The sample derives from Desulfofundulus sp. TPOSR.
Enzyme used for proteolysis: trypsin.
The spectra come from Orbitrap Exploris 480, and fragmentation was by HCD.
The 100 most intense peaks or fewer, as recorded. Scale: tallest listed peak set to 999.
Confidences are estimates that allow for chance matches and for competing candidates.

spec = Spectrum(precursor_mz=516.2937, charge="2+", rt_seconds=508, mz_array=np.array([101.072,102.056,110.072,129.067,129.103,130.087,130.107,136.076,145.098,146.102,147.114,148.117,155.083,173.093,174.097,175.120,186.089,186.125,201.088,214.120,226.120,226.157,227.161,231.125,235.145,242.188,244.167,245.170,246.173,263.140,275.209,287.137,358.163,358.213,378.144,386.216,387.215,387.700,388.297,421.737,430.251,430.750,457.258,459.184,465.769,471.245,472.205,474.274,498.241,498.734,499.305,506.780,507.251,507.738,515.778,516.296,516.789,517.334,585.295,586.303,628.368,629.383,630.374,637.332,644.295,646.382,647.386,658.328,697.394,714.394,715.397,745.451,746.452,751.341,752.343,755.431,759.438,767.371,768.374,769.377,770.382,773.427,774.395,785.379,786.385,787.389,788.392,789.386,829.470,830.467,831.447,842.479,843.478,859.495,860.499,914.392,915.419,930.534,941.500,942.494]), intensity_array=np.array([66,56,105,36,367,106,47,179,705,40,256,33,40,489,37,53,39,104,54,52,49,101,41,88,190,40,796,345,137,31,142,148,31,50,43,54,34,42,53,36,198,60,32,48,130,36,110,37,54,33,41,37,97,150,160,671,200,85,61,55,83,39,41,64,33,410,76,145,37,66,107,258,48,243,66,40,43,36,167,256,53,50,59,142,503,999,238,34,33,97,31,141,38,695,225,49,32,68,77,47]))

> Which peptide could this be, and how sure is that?
- TANVEEIKK	almost certain

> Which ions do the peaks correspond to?
145.10 -> a2 | 859.50 -> y7 | 516.30 -> precursor++ | 173.09 -> b2 | 646.38 -> y5 | 129.10 -> y1-H2O | 745.45 -> y6 | 147.11 -> y1 | 860.50 -> y7 isotope | 430.25 -> y7++ | 287.14 -> b3 | 275.21 -> y2 | 465.77 -> y8++ | 472.21 -> int NVEE | 130.09 -> y1-NH3 | 628.37 -> y5-H2O | 647.39 -> y5 isotope | 930.53 -> y8 | 430.75 -> y7++ isotope | 102.06 -> E immonium | 388.30 -> y3 | 746.45 -> y6 isotope | 130.11 -> y1-H2O isotope | 155.08 -> b2-H2O | 146.10 -> a2 isotope | 174.10 -> b2 isotope | 421.74 -> y7-NH3++ | 471.25 -> int VEEI | 644.30 -> b6 | 148.12 -> y1 isotope | 457.26 -> y8-NH3++ | 358.16 -> int VEE

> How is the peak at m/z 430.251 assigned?
m/z: 430.251 | Ion: y7++ | Description: the last 7 residues (NVEEIKK), charge 2+

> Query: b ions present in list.
b2, b3 and b6.

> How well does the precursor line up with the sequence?
The m/z should be 516.2902 in theory, so the error is +6.8 ppm.